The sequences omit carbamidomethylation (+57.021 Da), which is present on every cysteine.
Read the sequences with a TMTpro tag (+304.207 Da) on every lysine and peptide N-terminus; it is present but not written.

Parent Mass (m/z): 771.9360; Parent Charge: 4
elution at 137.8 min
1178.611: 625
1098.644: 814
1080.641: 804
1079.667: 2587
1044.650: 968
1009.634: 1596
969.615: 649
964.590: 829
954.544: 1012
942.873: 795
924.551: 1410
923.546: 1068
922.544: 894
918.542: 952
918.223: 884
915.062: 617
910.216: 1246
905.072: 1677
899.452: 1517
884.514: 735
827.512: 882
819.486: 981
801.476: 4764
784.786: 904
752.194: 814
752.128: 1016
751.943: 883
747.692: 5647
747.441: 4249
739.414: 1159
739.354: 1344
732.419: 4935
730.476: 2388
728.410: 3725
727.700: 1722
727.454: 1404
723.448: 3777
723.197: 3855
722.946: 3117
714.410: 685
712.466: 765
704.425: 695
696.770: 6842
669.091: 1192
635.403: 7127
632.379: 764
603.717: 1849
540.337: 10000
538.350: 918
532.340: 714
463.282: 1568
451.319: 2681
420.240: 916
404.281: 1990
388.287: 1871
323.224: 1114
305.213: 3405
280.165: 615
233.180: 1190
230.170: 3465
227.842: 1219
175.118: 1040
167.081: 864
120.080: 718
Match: VQKDPSIKPVT(ph)PS(ph)PSK - 0.98
Calculated mass: 3083.7179 Da; Precursor mass error: -1.0 ppm; Measured neutral mass: 3083.715 Da
Peak labels: 540.337 [b4^2]; 635.403 [y3]; 747.692 [prec-98^4 isotope]; 732.419 [int KDPS]; 801.476 [y5-98]; 747.441 [prec-98^4]; 305.213 [intact tag]; 451.319 [y1]; 1079.667 [b4]; 730.476 [int PSIK]; 404.281 [b1]; 603.717 [b8^3]; 905.072 [b8^2]; 899.452 [y5]; 669.091 [b10^3]; 954.544 [y12-98^2]; 1044.650 [b11-98^2]; 538.350 [y2]; 632.379 [b6^2]; 532.340 [b2]; 704.425 [y4-98]; 1178.611 [y8-98]

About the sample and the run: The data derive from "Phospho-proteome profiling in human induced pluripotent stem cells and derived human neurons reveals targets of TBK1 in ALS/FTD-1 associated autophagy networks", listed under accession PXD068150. Species of origin: Homo sapiens. The sample was digested using trypsin. The technique used to fragment the peptides was HCD.